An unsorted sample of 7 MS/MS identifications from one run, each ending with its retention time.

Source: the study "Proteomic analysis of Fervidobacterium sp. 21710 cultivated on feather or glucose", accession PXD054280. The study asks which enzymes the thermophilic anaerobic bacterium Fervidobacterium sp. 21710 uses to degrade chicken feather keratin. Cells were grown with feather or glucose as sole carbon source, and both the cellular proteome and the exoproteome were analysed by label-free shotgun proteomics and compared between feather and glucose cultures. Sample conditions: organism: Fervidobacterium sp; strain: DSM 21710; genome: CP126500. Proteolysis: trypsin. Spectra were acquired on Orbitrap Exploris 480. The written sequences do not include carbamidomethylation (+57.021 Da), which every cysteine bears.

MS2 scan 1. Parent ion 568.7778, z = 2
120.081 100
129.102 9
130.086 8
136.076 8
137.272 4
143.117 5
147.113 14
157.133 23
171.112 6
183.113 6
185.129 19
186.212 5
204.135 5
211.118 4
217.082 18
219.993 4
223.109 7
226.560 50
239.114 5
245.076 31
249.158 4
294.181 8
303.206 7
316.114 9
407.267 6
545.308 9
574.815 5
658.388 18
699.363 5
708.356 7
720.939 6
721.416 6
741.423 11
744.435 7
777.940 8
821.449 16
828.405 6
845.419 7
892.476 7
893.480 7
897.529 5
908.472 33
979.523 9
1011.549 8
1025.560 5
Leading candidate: DEALEEFVGK
Conf.: confident, 99%
Explained peaks:
- 120.081: imm(F)
- 245.076: b2
- 157.133: internal-AL-CO
- 185.129: internal-AL
- 217.082: a2
- 821.449: y7
- 147.113: y1
- 129.102: y1-H2O
- 316.114: b3
- 130.086: y1-NH3
- 893.480: y8 isotope
- 892.476: y8
- 303.206: y3
- 708.356: y6
- 204.135: y2
RT (min): 64.5

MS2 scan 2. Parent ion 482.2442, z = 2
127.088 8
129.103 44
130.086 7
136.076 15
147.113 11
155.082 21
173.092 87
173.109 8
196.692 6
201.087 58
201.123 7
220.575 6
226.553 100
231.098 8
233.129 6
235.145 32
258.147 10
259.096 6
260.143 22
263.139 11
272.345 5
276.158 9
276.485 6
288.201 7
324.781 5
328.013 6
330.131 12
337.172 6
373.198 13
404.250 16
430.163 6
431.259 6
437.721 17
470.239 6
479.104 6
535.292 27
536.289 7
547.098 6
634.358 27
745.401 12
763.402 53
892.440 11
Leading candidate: AEEVMKEK
Conf.: confident, 99%
Explained peaks:
- 173.092: a2
- 201.087: b2
- 763.402: y6
- 129.103: y1-H2O
- 634.358: y5
- 535.292: y4
- 260.143: internal-MK
- 437.721: y7-H2O++
- 404.250: y3
- 373.198: y6-H2O++
- 330.131: b3
- 892.440: y7
- 147.113: y1
- 258.147: y2-H2O
- 276.158: y2
- 130.086: y1-NH3
RT (min): 13.8

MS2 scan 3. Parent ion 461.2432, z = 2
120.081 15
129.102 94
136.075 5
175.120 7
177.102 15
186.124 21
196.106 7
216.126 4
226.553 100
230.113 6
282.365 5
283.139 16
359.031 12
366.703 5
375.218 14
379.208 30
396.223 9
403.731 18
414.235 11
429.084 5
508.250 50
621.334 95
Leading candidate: DGKLEGFR
Conf.: confident, 99%
Explained peaks:
- 621.334: y5
- 508.250: y4
- 379.208: y3
- 186.124: internal-GK
- 403.731: y7++
- 283.139: b3-H2O
- 120.081: imm(F)
- 375.218: y6++
- 414.235: b4
- 396.223: b4-H2O
- 175.120: y1
- 366.703: y6-NH3++
RT (min): 49.5

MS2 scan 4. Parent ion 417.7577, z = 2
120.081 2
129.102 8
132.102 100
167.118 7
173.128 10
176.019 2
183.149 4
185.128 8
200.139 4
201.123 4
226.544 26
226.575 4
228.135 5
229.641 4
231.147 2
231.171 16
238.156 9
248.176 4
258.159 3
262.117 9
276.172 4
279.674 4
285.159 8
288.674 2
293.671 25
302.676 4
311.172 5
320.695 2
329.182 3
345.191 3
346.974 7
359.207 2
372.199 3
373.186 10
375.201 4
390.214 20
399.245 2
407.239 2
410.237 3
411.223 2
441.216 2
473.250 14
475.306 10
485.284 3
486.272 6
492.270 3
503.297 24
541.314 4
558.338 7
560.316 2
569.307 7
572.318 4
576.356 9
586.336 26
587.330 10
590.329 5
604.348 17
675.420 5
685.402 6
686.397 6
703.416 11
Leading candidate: KFNITVL
Conf.: fairly confident, 95%
Explained peaks:
- 132.102: y1
- 586.336: b5-H2O
- 293.671: b5-H2O++
- 503.297: b4
- 390.214: b3
- 604.348: b5
- 231.171: y2
- 703.416: b6
- 587.330: b5-NH3
- 173.128: internal-TV-CO
- 475.306: a4
- 373.186: b3-NH3
- 262.117: internal-FN
- 685.402: b6-H2O
- 486.272: b4-NH3
- 686.397: b6-NH3
- 311.172: internal-NIT-H2O
- 675.420: a6
- 228.135: internal-NI
- 201.123: internal-TV
- 276.172: b2
- 375.201: internal-FNI
- 302.676: b5++
- 200.139: internal-NI-CO
- 248.176: a2
- 372.199: b3-H2O
- 329.182: internal-NIT
- 485.284: b4-H2O
- 258.159: b2-H2O
- 120.081: imm(F)
RT (min): 65.1

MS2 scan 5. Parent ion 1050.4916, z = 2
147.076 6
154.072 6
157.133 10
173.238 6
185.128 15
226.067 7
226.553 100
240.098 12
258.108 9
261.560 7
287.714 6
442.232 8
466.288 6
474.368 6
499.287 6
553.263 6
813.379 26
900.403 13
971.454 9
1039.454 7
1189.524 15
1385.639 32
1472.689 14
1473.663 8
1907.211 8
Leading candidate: AIEQWSPVSMASPYYNEK
Conf.: confident, 99%
Explained peaks:
- 1385.639: y12
- 813.379: y6
- 1189.524: y10
- 185.128: b2
- 1472.689: y13
- 900.403: y7
- 240.098: internal-EQ-H2O
- 157.133: a2
- 971.454: y8
- 258.108: internal-EQ
- 442.232: b4
- 553.263: y4
RT (min): 78.0

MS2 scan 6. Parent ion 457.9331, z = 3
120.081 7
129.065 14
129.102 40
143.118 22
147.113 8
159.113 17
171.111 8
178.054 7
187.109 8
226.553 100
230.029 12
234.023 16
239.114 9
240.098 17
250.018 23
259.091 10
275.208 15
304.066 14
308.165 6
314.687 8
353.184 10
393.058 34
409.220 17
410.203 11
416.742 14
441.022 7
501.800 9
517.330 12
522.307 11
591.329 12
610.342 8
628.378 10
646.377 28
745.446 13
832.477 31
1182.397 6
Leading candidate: QQIGISVEELKK
Conf.: confident, 99%
Explained peaks:
- 129.102: y1-H2O
- 832.477: y7
- 646.377: y5
- 409.220: b4-H2O
- 240.098: b2-NH3
- 275.208: y2
- 416.742: y7++
- 745.446: y6
- 517.330: y4
- 522.307: b5-H2O
- 410.203: b4-NH3
- 353.184: b3-NH3
- 239.114: b2-H2O
- 501.800: y9++
- 147.113: y1
- 314.687: y5-H2O++
RT (min): 43.8

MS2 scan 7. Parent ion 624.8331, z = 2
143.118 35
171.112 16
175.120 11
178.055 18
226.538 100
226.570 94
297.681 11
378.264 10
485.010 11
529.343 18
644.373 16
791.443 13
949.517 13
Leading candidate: GLEGTFDIQIR
Conf.: confident, 99%
Explained peaks:
- 143.118: a2
- 529.343: y4
- 171.112: b2
- 644.373: y5
- 791.443: y6
- 949.517: y8
- 175.120: y1
RT (min): 72.7